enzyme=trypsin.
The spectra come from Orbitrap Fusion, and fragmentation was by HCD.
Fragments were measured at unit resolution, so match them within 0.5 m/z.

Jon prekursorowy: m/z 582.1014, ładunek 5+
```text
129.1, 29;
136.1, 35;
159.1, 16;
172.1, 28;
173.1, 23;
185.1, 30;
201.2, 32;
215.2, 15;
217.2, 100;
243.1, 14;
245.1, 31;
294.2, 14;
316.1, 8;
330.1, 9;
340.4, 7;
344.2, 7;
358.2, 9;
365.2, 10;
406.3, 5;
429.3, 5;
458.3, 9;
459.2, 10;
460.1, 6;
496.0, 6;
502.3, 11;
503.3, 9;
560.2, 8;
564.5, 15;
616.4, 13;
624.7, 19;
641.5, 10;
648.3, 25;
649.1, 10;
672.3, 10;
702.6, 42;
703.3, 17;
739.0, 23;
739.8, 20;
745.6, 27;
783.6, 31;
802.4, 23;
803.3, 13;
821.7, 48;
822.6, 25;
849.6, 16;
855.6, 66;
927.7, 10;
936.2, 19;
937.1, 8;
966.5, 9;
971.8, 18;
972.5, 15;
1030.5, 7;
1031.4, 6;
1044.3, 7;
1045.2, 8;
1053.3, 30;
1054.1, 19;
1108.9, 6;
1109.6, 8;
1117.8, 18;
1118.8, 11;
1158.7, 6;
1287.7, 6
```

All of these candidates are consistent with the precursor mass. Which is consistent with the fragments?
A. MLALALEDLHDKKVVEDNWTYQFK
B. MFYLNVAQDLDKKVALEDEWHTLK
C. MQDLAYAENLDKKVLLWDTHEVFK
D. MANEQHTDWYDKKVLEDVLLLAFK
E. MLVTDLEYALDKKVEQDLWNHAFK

Choose E, MLVTDLEYALDKKVEQDLWNHAFK.

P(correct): 0.99
Peak assignments:
m/z 129.1: y1-H2O
m/z 136.1: Imm-Y
m/z 159.1: Imm-W
m/z 217.2: a2
m/z 245.1: b2
m/z 294.2: y2
m/z 316.1: a3
m/z 344.2: b3
m/z 365.2: y3
m/z 458.3: y7(2+)
m/z 502.3: y4
m/z 560.2: b5
m/z 616.4: y5
m/z 624.7: y15(3+)
m/z 648.3: y16(3+)
m/z 702.6: y17(3+) or b18(3+)
m/z 745.6: y18(3+)
m/z 783.6: y19(3+)
m/z 802.4: y6 or b7
m/z 821.7: y20(3+) or y13(2+)
m/z 936.2: y15(2+)
m/z 971.8: y16(2+)
m/z 1030.5: y8
m/z 1053.3: y17(2+) or b18(2+)
m/z 1117.8: y18(2+)
m/z 1158.7: y9
m/z 1287.7: y10